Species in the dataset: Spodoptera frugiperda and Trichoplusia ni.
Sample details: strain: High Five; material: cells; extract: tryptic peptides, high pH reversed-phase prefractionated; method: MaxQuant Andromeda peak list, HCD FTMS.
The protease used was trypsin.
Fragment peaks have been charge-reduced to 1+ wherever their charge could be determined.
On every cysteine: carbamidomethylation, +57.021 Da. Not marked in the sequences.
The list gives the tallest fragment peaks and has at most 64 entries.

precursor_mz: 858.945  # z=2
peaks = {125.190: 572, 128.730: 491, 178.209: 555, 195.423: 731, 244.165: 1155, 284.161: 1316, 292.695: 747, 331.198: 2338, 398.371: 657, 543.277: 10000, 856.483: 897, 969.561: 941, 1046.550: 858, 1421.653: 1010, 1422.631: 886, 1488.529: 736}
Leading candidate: TSIMNSNLSLIPDSPK
Confidence: good
Chemical formula: C73H125N19O26S; Intensity explained: 70%; Backbone bonds with an ion: 5 of 15; Order not shown by the fragments: T1-N7, S9-I11, P12-D13, P15-K16
Labelled peaks:
ion	m/z
y5	543.277
y3	331.198
b3-H2O	284.161
y2	244.165
y9	969.561
y8	856.483